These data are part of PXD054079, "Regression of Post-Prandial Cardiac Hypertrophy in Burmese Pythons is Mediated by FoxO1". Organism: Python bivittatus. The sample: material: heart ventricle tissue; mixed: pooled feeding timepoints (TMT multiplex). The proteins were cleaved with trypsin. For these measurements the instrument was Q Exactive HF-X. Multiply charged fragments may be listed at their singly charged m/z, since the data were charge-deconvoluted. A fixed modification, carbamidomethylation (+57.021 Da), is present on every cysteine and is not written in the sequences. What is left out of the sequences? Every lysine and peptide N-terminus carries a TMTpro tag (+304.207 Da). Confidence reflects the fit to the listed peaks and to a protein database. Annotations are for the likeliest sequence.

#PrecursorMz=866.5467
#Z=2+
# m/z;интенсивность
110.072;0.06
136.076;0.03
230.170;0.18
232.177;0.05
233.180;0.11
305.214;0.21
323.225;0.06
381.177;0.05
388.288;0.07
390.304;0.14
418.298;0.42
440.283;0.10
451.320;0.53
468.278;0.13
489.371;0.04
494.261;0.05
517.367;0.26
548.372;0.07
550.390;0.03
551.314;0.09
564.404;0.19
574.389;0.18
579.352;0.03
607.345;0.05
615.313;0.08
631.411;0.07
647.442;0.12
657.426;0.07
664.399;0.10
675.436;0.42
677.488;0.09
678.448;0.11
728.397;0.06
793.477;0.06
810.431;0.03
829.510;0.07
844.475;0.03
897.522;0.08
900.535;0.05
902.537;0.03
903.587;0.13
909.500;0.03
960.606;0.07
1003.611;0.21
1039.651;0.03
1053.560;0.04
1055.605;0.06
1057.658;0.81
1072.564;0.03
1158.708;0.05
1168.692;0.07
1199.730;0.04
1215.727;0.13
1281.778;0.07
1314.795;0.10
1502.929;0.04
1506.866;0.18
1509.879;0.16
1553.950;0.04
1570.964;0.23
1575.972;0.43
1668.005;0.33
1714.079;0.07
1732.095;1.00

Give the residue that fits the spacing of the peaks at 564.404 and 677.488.
They sit 113.084 apart, and that matches leucine or isoleucine (L/I) (residue mass 113.084).

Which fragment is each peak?
mz,ion
451.320,y1
564.404,y2
677.488,y3
903.587,y5
960.606,y6
1057.658,y7
1158.708,y8
1215.727,y9
1314.795,y10
418.298,b1
517.367,b2
574.389,b3
675.436,b4
829.510,b6
1055.605,b8
1168.692,b9
1281.778,b10
1039.651,y7-18
657.426,b4-18
390.304,a1
489.371,a2
647.442,a4
1732.095,parent
381.177,internal PGPE
494.261,internal PGPEL
607.345,internal PGPELL
305.214,cleaved tag

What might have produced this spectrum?
LVGTPGPELLK
Estimated confidence: 99%